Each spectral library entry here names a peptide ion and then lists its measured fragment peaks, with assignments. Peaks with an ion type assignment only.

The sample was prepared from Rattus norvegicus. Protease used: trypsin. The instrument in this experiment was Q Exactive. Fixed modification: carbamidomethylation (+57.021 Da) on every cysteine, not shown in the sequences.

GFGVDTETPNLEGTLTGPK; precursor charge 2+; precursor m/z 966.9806
[120.081, 140] imm(F)
[129.103, 149] y1-H2O
[177.103, 156] a2
[205.096, 167] b2
[212.104, 50] int PN
[217.080, 55] int DT
[244.165, 58] y2
[262.117, 386] b3
[272.126, 76] int GVD
[301.188, 115] y3
[325.185, 50] int PNL
[333.191, 183] a4
[361.184, 60] b4
[402.239, 132] y4
[458.200, 44] b5-H2O
[515.314, 85] y5
[559.255, 59] b6-H2O
[577.258, 57] b6
[673.388, 222] y7
[688.292, 43] b7-H2O
[789.343, 74] b8-H2O
[802.422, 141] y8
[807.362, 41] b8
[915.512, 73] y9
[1029.560, 70] y10
[1108.612, 44] y11-H2O
[1126.617, 999] y11
[1227.654, 331] y12
[1356.701, 134] y13
[1457.731, 136] y14
[1554.779, 42] y15-H2O
[1572.788, 185] y15
Confidence: very strong, 99%

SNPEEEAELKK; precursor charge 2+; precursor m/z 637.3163
[129.102, 999] y1-H2O
[130.087, 295] y1-NH3
[147.112, 618] y1
[185.056, 255] b2-NH3
[202.082, 640] b2
[275.205, 172] y2
[356.146, 345] int PEE
[388.292, 129] y3
[485.186, 174] int PEEE
[536.785, 631] y9 2+
[588.364, 148] y5
[685.269, 291] int PEEEAE
[717.411, 180] y6
[846.445, 410] y7
[975.504, 429] y8
[1072.545, 698] y9
Confidence: very strong, 99%

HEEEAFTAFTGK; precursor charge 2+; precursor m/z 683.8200
[120.081, 999] imm(F)
[129.103, 800] y1-H2O
[130.087, 402] y1-NH3
[147.113, 645] y1
[173.092, 165] int TA
[187.107, 517] y2-NH3
[204.135, 788] y2
[239.116, 565] a2
[249.099, 279] b2-H2O
[267.107, 928] b2
[305.184, 779] y3
[378.144, 241] b3-H2O
[396.153, 196] b3
[452.250, 412] y4
[523.289, 235] y5
[525.197, 274] b4
[596.225, 316] b5
[624.337, 180] y6
[743.299, 296] b6
[771.394, 131] y7
[826.337, 260] b7-H2O
[842.438, 143] y8
[897.361, 176] b8-H2O
[915.374, 377] b8
[1100.528, 459] y10
[1229.583, 352] y11
Confidence: strong, 90%

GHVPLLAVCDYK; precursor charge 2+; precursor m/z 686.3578
[129.103, 79] y1-H2O
[136.075, 71] imm(Y)
[147.113, 67] y1
[167.093, 105] a2
[183.150, 47] int PL-CO
[195.087, 999] b2
[197.130, 52] int VP
[211.145, 68] int PL
[276.064, 106] int CD
[276.147, 57] b3-H2O
[294.157, 364] b3
[310.177, 80] y2
[324.230, 59] int PLL
[395.265, 120] int PLLA
[585.233, 122] y4
[684.305, 57] y5
[755.346, 52] y6
[868.416, 61] y7
[1078.559, 330] y9
Confidence: very strong, 99%

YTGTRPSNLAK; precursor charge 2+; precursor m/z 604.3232
[129.103, 843] y1-H2O
[130.087, 576] y1-NH3
[136.075, 999] imm(Y)
[147.113, 915] y1
[218.149, 554] y2
[237.121, 456] a2
[265.117, 206] b2
[579.290, 167] b5
[877.404, 870] b8
[943.526, 343] y9
[962.503, 576] a9
[990.495, 458] b9
[1044.571, 213] y10
[1061.526, 498] b10
Confidence: very strong, 99%